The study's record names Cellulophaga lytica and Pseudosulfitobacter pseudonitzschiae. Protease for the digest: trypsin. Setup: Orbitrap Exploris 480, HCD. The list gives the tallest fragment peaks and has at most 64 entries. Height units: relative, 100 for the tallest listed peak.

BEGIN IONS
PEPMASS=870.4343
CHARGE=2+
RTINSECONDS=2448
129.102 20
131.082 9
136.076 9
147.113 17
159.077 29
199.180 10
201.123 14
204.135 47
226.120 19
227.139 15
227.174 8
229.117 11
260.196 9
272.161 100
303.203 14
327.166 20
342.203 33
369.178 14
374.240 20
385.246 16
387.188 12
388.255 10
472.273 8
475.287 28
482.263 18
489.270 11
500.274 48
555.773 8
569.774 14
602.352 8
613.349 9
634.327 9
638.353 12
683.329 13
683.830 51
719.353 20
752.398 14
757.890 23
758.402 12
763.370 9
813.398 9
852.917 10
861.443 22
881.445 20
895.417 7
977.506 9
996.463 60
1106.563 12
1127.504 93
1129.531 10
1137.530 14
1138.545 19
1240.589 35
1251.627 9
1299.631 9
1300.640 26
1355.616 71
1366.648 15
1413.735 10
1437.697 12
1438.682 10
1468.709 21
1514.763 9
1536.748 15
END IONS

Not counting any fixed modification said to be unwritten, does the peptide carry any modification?
No, there is none to report.

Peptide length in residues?
It has 15 residues.

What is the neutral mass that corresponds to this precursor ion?
Neutral mass: 1738.854 Da; formula: (m/z − 1.00728) × 2.

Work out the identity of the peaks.
147.113,y1
260.196,y2
388.255,y3
475.287,y4
638.353,y5
752.398,y6
881.445,y7
996.463,y8
1127.504,y9
1240.589,y10
1355.616,y11
1468.709,y12
159.077,b2
272.161,b3
385.246,b4
500.274,b5
129.102,y1-H2O
482.263,b5-H2O
131.082,a2
472.273,a5
199.180,int(LL-CO)
201.123,int(LD-CO)
227.174,int(LL)
229.117,int(LD)
342.203,int(LLD)
136.076,Imm-Y

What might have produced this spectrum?
SALLDIMDENYSQLK (prob. 99%)

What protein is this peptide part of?
histidine kinase (Celly_2692, F0RAE6, Cellulophaga lytica), residues 148 to 162.

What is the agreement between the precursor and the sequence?
Calculated m/z: 870.4297; error: +5.3 ppm.

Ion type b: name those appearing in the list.
b2, b3, b4 and b5.

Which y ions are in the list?
y1, y2, y3, y4, y5, y6, y7, y8, y9, y10, y11 and y12.